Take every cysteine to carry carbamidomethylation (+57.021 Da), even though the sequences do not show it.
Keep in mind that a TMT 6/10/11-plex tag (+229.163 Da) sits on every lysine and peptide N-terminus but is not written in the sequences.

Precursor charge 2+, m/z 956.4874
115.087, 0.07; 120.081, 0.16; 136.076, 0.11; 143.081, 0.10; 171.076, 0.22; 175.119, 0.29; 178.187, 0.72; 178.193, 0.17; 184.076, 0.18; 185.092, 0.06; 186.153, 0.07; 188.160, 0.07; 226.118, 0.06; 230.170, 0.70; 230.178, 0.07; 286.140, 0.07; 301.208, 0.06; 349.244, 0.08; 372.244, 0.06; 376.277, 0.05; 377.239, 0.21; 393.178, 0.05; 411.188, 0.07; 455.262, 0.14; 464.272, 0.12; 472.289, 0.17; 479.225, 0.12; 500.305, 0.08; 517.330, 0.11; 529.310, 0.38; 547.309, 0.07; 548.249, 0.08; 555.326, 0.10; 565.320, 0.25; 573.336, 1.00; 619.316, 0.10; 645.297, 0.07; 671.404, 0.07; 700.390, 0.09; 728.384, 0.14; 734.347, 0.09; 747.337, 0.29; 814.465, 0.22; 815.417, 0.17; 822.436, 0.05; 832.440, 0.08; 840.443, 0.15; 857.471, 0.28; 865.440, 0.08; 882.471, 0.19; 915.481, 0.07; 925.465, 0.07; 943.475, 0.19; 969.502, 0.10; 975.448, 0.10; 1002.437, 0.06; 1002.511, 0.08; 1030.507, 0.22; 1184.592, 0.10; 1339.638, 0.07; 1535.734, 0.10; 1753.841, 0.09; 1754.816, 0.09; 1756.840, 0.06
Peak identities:
175.119,y1
472.289,y4
573.336,y5
882.471,y8
969.502,y9
1184.592,y11
1535.734,y14
377.239,b1
464.272,b2
565.320,b3
728.384,b4
815.417,b5
943.475,b6
1030.507,b7
1339.638,b10
455.262,y4-NH3
555.326,y5-H2O
865.440,y8-NH3
547.309,b3-H2O
925.465,b6-H2O
349.244,a1
700.390,a4
915.481,a6
1002.511,a7
185.092,int(SP)
286.140,int(TPS)
411.188,int(PPDT)
120.081,imm F
136.076,imm Y
230.170,whole tag
Match: FSTYSQSPPDTPSLR (confident)
Intensity explained: 54%; Bonds covered: 10 of 14; Species: Homo sapiens; Precursor neutral mass: 1910.960 Da; Order taken from the database: P8-D10, P12-L14

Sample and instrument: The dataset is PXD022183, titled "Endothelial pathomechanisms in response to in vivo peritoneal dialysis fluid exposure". Taxon: Homo sapiens. Protein cleavage by trypsin. Fragmentation: HCD; instrument: Q Exactive.